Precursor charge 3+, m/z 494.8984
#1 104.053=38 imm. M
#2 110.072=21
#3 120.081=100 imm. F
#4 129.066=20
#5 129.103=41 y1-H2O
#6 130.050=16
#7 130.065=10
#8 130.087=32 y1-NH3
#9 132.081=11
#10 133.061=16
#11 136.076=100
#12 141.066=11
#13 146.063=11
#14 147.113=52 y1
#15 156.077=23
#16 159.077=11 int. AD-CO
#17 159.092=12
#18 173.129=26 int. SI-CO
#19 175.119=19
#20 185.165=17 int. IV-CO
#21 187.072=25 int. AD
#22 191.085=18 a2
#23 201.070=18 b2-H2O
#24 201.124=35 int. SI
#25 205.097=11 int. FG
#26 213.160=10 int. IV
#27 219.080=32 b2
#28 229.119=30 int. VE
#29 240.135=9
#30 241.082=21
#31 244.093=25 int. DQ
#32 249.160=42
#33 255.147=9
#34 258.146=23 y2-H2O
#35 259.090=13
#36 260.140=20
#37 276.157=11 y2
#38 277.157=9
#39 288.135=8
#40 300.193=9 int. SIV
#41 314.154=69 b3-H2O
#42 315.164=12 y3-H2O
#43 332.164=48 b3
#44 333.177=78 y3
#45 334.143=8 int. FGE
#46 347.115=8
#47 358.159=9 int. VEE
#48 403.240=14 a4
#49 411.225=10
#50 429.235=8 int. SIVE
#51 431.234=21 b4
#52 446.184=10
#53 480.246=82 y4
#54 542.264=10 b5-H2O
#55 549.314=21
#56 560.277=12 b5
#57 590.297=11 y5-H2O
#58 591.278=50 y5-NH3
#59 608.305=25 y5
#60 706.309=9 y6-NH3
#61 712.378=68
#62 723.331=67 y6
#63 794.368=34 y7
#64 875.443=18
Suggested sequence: MSIVEEADQFGEK (very high, 99%)
Modifications: none; Formula: C63H99N15O24S; Theoretical neutral mass: 1481.6708 Da; Mass error: +1.7 ppm; Intensity explained: 68%; Order not shown by the fragments: M1-S2

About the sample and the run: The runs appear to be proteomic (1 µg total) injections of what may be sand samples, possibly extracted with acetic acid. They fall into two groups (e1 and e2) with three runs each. Protease: trypsin. Fragment ions were generated by HCD.